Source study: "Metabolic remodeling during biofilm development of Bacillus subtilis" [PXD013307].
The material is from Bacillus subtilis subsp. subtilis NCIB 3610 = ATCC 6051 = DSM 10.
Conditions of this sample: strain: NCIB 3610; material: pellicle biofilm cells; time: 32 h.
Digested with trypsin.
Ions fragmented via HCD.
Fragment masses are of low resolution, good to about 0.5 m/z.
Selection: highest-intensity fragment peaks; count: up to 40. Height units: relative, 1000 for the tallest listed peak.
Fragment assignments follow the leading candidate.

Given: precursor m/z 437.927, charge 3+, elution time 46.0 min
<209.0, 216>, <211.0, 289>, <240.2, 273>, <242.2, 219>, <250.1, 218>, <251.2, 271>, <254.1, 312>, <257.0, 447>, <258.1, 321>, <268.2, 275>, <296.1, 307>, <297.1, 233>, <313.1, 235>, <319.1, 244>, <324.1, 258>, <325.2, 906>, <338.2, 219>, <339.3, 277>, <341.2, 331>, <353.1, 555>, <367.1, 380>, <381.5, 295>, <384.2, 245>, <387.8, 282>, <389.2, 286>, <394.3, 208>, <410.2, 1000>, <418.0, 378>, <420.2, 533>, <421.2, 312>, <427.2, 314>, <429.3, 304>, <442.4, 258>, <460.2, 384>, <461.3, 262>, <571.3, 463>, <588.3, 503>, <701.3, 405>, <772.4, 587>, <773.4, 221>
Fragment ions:
| m/z | ion |
|---|---|
| 338.2 | b_4-H2O+ |
| 389.2 | y_3+ |
| 427.2 | b_5+ |
| 460.2 | y_4+ |
| 571.3 | y_11++ |
| 588.3 | y_5+ |
| 701.3 | y_6+ |
| 772.4 | y_7+ |
| 773.4 | y_7+ M+1 |
Proposed peptide: GLGQAIALQALEK
Chance of being right: 99%
Competing matches: none
Chemical formula: C58H102N16O18
Theoretical neutral mass: 1310.7558 Da
Matched intensity: 24%
Observed mass: 1310.759 Da
Order taken from the database: G1-L2, G3-A5, L11-K13